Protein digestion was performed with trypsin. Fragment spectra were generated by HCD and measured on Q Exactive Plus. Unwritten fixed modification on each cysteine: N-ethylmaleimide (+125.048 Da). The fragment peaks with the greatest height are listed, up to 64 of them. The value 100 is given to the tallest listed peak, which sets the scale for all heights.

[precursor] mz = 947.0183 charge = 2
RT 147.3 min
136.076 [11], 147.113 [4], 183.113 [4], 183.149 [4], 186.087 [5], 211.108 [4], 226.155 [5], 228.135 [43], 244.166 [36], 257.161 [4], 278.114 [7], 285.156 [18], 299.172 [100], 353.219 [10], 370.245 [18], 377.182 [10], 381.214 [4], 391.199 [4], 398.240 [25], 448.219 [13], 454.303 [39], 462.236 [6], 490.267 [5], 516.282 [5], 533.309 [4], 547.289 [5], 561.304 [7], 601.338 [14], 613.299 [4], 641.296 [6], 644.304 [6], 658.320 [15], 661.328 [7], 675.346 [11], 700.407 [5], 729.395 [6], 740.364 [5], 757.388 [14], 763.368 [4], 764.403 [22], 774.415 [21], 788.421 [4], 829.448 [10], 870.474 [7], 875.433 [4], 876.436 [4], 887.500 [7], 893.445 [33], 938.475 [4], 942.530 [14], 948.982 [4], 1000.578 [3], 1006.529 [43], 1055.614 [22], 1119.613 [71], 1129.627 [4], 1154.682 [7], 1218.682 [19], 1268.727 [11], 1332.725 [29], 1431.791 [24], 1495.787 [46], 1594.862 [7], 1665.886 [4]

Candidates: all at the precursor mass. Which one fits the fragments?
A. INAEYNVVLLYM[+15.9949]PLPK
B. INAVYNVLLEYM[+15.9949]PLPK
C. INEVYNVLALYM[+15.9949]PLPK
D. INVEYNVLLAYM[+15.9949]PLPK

Candidate B: INAVYNVLLEYM[+15.9949]PLPK. The number of matched b and y ions is 10 for A, 22 for B, 8 for C and 8 for D.

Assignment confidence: 0.99
Fragment ions: 136.08 = immonium Y | 147.11 = y1 | 186.09 = internal NA | 211.11 = b2-NH3 | 226.16 = y2-H2O | 228.14 = b2 | 244.17 = y2 | 278.11 = internal YN | 285.16 = internal NAV | 299.17 = b3 | 370.25 = a4 | 377.18 = internal VYN | 381.21 = b4-NH3 | 398.24 = b4 | 448.22 = internal NAVY | 454.30 = y4 | 490.27 = internal YNVL | 533.31 = a5 | 561.30 = b5 | 601.34 = y5 | 658.32 = b6-NH3 | 675.35 = b6 | 700.41 = y6-CH4SO | 757.39 = b7-NH3 | 764.40 = y6 | 774.42 = b7 | 829.45 = y7-CH4SO | 870.47 = b8-NH3 | 875.43 = y7-H2O | 887.50 = b8 | 893.45 = y7 | 942.53 = y8-CH4SO | 1000.58 = b9 | 1006.53 = y8 | 1055.61 = y9-CH4SO | 1119.61 = y9 | 1129.63 = b10 | 1154.68 = y10-CH4SO | 1218.68 = y10 | 1268.73 = y11-CH4SO | 1332.73 = y11 | 1431.79 = y12-CH4SO | 1495.79 = y12 | 1594.86 = y13 | 1665.89 = y14